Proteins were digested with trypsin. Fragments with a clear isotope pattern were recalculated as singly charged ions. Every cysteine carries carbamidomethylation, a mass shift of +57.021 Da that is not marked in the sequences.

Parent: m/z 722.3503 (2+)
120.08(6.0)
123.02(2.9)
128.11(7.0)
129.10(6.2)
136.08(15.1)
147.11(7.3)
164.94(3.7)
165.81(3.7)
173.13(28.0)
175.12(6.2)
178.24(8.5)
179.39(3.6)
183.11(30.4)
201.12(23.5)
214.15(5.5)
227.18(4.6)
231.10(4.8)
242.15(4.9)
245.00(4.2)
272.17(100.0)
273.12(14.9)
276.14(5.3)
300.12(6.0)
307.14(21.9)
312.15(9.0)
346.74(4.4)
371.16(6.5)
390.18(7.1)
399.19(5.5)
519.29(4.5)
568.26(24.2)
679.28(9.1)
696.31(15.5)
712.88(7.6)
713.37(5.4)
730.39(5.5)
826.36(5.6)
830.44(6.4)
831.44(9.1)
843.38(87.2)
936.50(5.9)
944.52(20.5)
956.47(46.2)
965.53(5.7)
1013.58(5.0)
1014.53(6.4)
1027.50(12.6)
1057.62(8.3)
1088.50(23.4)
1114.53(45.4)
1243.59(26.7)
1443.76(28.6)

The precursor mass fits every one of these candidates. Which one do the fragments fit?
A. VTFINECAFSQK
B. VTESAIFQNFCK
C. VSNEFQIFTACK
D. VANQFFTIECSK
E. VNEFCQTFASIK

Best fit: B
Per candidate, the matched b and y ions number 3 for A, 9 for B, 3 for C, 1 for D and 1 for E.

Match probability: 0.99
Fragment matches: Imm-F (120.08); y1-18 (129.10); y1 (147.11); a2 (173.13); b2-18 (183.11); b2 (201.12); internal-TE (231.10); internal-FQ (276.14); y2 (307.14); b3-18 (312.15); internal-FQN (390.18); b4-18 (399.19); y4 (568.26); y5-17 (679.28); y5 (696.31); y6-17 (826.36); y6 (843.38); y7 (956.47); y8 (1027.50); y9 (1114.53)